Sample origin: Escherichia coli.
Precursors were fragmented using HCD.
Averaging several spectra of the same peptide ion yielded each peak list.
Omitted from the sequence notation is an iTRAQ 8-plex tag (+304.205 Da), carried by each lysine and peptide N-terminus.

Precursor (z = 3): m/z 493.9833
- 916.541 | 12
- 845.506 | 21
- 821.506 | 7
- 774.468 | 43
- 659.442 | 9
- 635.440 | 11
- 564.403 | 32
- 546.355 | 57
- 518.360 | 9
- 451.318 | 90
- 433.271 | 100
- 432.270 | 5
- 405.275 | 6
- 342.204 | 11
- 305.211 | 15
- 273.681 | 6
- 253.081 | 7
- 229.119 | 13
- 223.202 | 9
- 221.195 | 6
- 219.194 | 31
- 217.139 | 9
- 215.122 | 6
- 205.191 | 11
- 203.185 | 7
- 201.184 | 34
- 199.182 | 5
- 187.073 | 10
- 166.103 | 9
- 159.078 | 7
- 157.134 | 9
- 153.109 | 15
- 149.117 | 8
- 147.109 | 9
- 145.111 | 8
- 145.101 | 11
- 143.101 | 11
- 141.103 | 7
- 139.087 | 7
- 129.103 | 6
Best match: QLLDAALK (prob. 99%)
Formula: C53[13C]14H118N16[15N]2O18 | Theoretical neutral mass: 1478.9282 Da | Share of listed intensity explained: 66% | Bonds covered: 7 of 7 | Species: Escherichia coli
Peaks accounted for:
- int. DA-CO, 159.078
- int. DA, 187.073
- int. LD, 229.119
- cleaved tag, 305.211
- int. LLD, 342.204
- a1, 405.275
- b1, 433.271
- y1, 451.318
- a2, 518.360
- b2, 546.355
- y2, 564.403
- y3, 635.440
- b3, 659.442
- b4, 774.468
- y5, 821.506
- b5, 845.506
- b6, 916.541